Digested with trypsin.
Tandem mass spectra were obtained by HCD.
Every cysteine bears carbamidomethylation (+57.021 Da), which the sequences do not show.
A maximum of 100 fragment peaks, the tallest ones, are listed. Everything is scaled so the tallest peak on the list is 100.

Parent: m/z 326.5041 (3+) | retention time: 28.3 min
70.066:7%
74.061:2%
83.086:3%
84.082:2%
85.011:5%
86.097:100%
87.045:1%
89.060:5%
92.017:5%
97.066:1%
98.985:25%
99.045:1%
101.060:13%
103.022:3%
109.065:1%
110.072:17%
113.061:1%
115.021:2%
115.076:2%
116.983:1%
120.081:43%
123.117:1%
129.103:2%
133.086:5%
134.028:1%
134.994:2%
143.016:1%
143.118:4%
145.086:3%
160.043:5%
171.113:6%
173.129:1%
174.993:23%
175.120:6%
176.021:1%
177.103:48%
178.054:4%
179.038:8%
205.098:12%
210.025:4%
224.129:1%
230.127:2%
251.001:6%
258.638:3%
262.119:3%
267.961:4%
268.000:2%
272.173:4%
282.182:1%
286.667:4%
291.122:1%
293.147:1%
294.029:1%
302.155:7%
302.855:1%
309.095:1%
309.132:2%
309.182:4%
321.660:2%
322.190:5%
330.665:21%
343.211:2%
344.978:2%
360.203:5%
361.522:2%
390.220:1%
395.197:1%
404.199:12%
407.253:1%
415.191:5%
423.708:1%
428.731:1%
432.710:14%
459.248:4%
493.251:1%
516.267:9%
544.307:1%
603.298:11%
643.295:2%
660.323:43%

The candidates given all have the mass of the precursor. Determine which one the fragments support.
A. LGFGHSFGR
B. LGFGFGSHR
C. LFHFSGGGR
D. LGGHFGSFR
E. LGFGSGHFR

Answer: E, LGFGSGHFR.

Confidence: 0.99
Peak assignments: 86.10: imm L/I, 110.07: imm H, 120.08: imm F, 143.12: a2+, 171.11: b2+, 175.12: y1+, 177.10: internal-GF-CO, 205.10: internal-GF, 230.13: y3++, 258.64: y4++, 262.12: internal-GFG, 293.15: y5-H2O++, 302.16: y5++, 321.66: y6-H2O++, 322.19: y2+, 330.67: y6++, 395.20: y7-H2O++, 404.20: y7++, 423.71: y8-H2O++, 432.71: y8++, 459.25: y3+, 516.27: y4+, 603.30: y5+, 643.30: y6-NH3+, 660.32: y6+